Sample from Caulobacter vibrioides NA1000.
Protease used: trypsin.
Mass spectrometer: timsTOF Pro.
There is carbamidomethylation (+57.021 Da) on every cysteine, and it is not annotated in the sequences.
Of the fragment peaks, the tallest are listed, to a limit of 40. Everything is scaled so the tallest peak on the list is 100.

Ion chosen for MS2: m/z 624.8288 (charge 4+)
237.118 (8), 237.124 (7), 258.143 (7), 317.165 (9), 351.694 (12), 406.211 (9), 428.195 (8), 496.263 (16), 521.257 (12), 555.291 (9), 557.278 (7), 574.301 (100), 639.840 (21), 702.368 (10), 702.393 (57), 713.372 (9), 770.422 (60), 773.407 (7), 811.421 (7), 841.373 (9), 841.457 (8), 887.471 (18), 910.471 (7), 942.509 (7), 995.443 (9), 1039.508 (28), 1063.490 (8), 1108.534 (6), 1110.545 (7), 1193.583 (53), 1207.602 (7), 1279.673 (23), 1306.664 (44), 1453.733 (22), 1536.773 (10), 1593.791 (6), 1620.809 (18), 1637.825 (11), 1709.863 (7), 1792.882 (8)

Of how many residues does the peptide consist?
24 residues in total.

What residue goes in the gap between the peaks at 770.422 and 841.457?
Measured gap 71.035 versus residue mass 71.037: a match to alanine (A).

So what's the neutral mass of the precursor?
Subtract 1.00728 from the m/z and multiply the result by 4: 2495.286 Da.

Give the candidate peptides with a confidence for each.
VVSHAAHAHEPGLFTTAPVPAMQK
Match confidence: 99%
Also possible: nothing close

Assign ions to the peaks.
258.143: y2-NH3 | 406.211: y3 | 428.195: int. PAMQ | 557.278: y5-NH3 | 574.301: y5 | 702.368: b7 | 770.422: y7 | 773.407: b8 | 841.457: y8 | 910.471: b9 | 942.509: y9 | 1039.508: b10 | 1193.583: b12 | 1306.664: b13 | 1453.733: b14 | 1536.773: b15-H2O | 1637.825: b16-H2O